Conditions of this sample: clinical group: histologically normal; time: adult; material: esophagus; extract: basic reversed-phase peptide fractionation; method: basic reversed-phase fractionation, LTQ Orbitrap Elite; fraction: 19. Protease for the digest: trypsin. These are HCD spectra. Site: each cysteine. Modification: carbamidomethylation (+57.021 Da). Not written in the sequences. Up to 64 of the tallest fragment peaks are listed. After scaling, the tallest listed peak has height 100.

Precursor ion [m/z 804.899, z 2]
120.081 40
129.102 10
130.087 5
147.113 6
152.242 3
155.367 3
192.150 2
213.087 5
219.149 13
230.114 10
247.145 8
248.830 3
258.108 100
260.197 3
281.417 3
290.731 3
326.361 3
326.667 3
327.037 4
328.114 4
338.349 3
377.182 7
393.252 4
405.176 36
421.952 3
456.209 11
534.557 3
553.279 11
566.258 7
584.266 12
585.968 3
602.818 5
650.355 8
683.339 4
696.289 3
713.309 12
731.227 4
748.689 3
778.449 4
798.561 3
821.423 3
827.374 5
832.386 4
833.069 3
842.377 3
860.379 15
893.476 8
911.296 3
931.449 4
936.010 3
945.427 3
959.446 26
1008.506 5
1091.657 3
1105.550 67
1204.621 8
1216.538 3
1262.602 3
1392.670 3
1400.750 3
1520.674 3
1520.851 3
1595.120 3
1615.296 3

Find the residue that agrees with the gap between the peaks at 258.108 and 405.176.
The residue matching the gap of 147.068 is phenylalanine (F), residue mass 147.068.

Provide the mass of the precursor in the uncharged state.
(m/z − 1.00728) × 2 = 1607.783 Da.

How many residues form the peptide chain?
13 amino acid residues.

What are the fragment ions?
m/z 120.081: immonium F
m/z 129.102: y1-H2O
m/z 130.087: y1-NH3
m/z 147.113: y1
m/z 213.087: int. PD
m/z 219.149: int. VF-CO
m/z 230.114: a2
m/z 247.145: int. VF
m/z 258.108: b2
m/z 328.114: int. PDD
m/z 377.182: a3
m/z 393.252: y3
m/z 405.176: b3
m/z 456.209: int. PDDK
m/z 553.279: y9++
m/z 584.266: int. PDDKQ
m/z 602.818: y10++
m/z 650.355: y5
m/z 713.309: int. PDDKQE
m/z 778.449: y6
m/z 893.476: y7
m/z 931.449: a8
m/z 959.446: b8
m/z 1008.506: y8
m/z 1105.550: y9
m/z 1204.621: y10
m/z 1216.538: b10

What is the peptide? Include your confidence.
(carb)-DVFVPDDKQEFVK - secure, 99%

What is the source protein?
Myosin-7 (MYH7, P12883), residues 36 to 48.

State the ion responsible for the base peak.
Ion b2 is the peak at m/z 258.108: the first 2 residues (DV), charge 1+.

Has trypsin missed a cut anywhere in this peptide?
Missed sites: 1, after K8.